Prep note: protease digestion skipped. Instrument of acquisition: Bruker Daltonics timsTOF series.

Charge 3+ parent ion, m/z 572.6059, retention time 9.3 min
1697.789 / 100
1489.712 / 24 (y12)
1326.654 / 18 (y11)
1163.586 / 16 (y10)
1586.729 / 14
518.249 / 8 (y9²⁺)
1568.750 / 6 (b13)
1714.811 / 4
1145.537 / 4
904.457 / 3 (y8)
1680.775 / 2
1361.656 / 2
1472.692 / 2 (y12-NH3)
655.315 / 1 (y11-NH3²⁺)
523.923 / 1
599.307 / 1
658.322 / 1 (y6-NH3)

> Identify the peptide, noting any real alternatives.
EPYYKMQTRAGSRE (secure, 99%)

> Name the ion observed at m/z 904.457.
m/z 904.457 is labelled y8, which refers to the last 8 residues (QTRAGSRE), charge 1+.

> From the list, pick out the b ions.
b13.

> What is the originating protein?
Complement C1r subcomponent (C1R, P00736), residues 408 to 421.